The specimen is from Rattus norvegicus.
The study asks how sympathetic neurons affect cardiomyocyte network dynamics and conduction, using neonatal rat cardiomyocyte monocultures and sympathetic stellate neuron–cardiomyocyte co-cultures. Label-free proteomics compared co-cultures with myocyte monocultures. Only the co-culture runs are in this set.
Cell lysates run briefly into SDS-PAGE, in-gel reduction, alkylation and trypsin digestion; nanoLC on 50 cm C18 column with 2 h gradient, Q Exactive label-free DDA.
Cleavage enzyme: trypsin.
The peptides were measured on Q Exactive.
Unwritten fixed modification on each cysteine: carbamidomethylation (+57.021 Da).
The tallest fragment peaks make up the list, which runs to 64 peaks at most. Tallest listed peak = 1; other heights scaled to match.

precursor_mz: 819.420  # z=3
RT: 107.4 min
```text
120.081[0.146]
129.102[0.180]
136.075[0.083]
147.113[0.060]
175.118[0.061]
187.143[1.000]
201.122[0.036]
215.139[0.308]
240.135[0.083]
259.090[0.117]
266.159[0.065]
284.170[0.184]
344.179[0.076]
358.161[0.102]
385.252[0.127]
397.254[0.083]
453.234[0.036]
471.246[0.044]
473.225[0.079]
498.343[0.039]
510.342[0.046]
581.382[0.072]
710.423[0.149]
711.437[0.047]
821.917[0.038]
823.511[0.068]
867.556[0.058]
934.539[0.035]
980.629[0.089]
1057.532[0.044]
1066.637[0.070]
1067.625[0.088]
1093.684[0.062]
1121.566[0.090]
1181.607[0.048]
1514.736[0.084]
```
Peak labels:
mz,ion
120.081,immonium F
129.102,y1-H2O
147.113,y1
187.143,a2
215.139,b2
259.090,internal-EE
266.159,y2-H2O
284.170,y2
344.179,b3
358.161,internal-EEV
397.254,y3
471.246,internal-IEEV
473.225,b4
510.342,y4
581.382,y5
710.423,y6
821.917,y14(2+)
823.511,y7
934.539,y8-NH3
1121.566,y19(2+)
1181.607,y10
1514.736,y13
Top candidate: TIEEVIEKGFEDDQIEALLHK 99%
PTMs: none
Theoretical neutral mass: 2455.2482 Da
Explained intensity: 77%
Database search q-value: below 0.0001
Protein match: Presequence protease, mitochondrial (Pitrm1, A0A0G2K6D5)
Measured neutral mass: 2455.238 Da